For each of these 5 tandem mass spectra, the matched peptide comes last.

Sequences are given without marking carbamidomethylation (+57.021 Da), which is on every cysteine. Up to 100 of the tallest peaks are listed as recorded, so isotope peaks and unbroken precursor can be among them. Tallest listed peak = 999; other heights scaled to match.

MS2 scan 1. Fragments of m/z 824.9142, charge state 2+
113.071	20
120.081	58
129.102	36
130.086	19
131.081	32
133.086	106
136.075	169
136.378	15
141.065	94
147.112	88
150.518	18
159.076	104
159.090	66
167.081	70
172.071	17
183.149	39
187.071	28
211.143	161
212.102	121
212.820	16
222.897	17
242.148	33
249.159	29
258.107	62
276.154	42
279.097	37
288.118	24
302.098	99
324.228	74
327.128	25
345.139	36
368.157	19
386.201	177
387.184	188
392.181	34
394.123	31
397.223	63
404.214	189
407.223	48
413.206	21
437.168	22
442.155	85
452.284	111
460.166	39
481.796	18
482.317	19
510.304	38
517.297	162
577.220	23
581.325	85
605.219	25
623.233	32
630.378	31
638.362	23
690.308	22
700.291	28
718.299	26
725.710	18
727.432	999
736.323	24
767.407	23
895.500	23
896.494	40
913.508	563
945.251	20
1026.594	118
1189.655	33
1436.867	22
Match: GTADDYLWPLIQEK
Chance of being right: 99%
Other candidates: none found
Ions assigned: y6 at 727.43, y7 at 913.51, y3 at 404.21, y3-NH3 at 387.18, y3-H2O at 386.20, immonium Y at 136.08, y4 at 517.30, int. PL at 211.14, b3-H2O at 212.10, y8 at 1026.59, int. PLIQ at 452.28, b2 at 159.08, int. ADD at 302.10, b2-H2O at 141.07, y1 at 147.11, b5-H2O at 442.16, int. PLIQE at 581.33, int. PLI at 324.23, immonium W at 159.09, int. LWP at 397.22, int. QE at 258.11, y2 at 276.15, y7-NH3 at 896.49, int. PL-CO at 183.15, b5 at 460.17, int. LWPL at 510.30, int. DY at 279.10, y1-H2O at 129.10, b4 at 345.14, int. DYL at 392.18, int. IQ at 242.15, y9 at 1189.66, a2 at 131.08, b6 at 623.23, y5 at 630.38, int. DDY at 394.12, int. AD at 187.07, b7-H2O at 718.30, b6-H2O at 605.22, b4-H2O at 327.13, int. TAD at 288.12, y7-H2O at 895.50, y1-NH3 at 130.09

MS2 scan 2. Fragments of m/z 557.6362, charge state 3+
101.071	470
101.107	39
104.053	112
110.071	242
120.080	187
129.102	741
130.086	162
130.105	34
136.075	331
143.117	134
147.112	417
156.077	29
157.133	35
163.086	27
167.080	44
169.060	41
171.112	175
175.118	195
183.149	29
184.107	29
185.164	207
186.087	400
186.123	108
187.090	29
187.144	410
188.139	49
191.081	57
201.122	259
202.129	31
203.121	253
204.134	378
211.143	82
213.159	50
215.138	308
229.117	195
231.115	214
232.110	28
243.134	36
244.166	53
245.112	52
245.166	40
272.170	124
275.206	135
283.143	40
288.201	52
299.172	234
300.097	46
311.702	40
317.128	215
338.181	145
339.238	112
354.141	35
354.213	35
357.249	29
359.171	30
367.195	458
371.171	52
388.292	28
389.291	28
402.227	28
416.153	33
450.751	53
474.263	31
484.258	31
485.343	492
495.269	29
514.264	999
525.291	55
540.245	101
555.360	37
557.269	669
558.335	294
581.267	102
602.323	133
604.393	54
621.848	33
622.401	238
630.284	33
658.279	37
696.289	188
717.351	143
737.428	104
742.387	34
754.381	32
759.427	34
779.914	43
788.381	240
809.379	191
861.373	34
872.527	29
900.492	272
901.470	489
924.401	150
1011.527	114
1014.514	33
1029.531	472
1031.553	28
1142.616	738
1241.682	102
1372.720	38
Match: LGQMVLEYDHPLKK
Chance of being right: 99%
Other candidates: none found
Ions assigned: y1-H2O at 129.10, y9 at 1142.62, y4 at 485.34, y8 at 1029.53, immonium Q at 101.07, y1 at 147.11, immonium Y at 136.08, y7 at 900.49, immonium H at 110.07, y5 at 622.40, b3 at 299.17, int. GQM at 317.13, b2 at 171.11, y1-NH3 at 130.09, y2 at 275.21, a2 at 143.12, y8-H2O at 1011.53, int. PLK at 339.24, immonium M at 104.05, y6 at 737.43, y10 at 1241.68, y7++ at 450.75, y5++ at 311.70, immonium K at 101.11, y11 at 1372.72, y1-H2O isotope at 130.11, y12-NH3++ at 742.39, int. YDH at 416.15, b7-NH3 at 754.38, int. QMV at 359.17, y3 at 388.29

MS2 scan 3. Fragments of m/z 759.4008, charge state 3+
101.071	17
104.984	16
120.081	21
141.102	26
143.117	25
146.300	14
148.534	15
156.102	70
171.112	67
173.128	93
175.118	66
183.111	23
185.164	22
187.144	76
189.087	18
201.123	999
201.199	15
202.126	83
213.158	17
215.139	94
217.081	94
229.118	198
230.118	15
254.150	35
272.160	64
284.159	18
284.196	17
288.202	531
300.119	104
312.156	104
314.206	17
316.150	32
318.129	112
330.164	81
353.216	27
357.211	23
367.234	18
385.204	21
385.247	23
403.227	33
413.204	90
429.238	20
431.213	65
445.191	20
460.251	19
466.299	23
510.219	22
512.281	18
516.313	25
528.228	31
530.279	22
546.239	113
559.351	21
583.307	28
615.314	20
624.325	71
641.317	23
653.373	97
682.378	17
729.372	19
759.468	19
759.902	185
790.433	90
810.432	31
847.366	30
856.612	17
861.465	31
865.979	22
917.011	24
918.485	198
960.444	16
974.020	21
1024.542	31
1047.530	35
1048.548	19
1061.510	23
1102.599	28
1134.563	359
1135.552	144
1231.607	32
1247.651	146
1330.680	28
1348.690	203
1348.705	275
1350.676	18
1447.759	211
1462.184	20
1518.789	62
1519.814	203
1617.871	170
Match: DITDTLVAVTISEGAHHLDLR
Chance of being right: 99%
Other candidates: none found
Ions assigned: a2 at 201.12, y2 at 288.20, y10 at 1134.56, y13 at 1447.76, y12 at 1348.69, b2 at 229.12, y8 at 918.49, y15 at 1617.87, y11 at 1247.65, b5 at 546.24, int. TDT at 318.13, int. TDT-H2O at 300.12, b3-H2O at 312.16, y5 at 653.37, int. TD at 217.08, int. IT at 215.14, y6 at 790.43, a2 isotope at 202.13, b3 at 330.16, int. IT-CO at 187.14, y11++ at 624.33, int. VA at 171.11, y1 at 175.12, int. ITDT at 431.21, int. AVT at 272.16, y14 at 1518.79, y9 at 1047.53, int. AVT-H2O at 254.15, y3 at 403.23, b5-H2O at 528.23, y19++ at 1024.54, y7 at 861.47, y12-H2O at 1330.68, y4 at 516.31, int. VA-CO at 143.12, b6-H2O at 641.32, int. LV-CO at 185.16, y16++ at 865.98, y18++ at 974.02, y11-H2O++ at 615.31, b4 at 445.19, int. TD-CO at 189.09, int. LV at 213.16, int. LVA at 284.20, int. TLV at 314.21

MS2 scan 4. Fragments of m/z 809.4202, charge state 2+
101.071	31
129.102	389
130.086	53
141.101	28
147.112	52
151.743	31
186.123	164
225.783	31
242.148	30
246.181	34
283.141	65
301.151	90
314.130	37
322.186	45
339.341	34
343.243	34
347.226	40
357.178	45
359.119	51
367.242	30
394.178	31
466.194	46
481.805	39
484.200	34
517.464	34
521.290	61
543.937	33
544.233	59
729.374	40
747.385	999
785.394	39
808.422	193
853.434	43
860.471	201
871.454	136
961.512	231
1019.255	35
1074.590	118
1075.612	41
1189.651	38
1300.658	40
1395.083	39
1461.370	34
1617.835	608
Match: GKDQDLTIPESSTVK
Chance of being right: 99%
Other candidates: none found
Ions assigned: y7 at 747.39, precursor at 1617.84, y1-H2O at 129.10, y9 at 961.51, y8 at 860.47, b2 at 186.12, b8 at 871.45, y10 at 1074.59, b3 at 301.15, b3-H2O at 283.14, y5 at 521.29, b5 at 544.23, y1-NH3 at 130.09, y1 at 147.11, int. DQD at 359.12, b8-H2O at 853.43, y7-H2O at 729.37, y3 at 347.23, y12-NH3 at 1300.66, y11 at 1189.65, int. PES at 314.13, y2 at 246.18, immonium Q at 101.07

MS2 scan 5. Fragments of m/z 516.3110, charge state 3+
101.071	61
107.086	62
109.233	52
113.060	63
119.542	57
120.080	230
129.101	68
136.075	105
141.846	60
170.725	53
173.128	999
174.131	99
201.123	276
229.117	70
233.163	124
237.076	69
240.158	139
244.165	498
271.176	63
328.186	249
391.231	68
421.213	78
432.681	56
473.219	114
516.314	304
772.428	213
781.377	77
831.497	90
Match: EVVPEKKVPVTPPK
Chance of being right: 90%
Other candidates: none found
Ions assigned: y2 at 244.17, precursor+++ at 516.31, a2 at 201.12, b3 at 328.19, b2 at 229.12, y1-H2O at 129.10, y5++ at 271.18

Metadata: Sample origin: Homo sapiens. Affinity-based chemoproteomics was used to find protein targets of the G9a/GLP inhibitor UNC0638 and its inactive control UNC0737. A biotinylated UNC0638 analogue on streptavidin beads enriched binders from MCF7 or PBMC lysates pre-incubated with DMSO, UNC0638 or UNC0737 as competitors. Enzyme used for proteolysis: trypsin. Instrument | Q Exactive. The software merged each recognised isotope cluster into one peak at charge 1.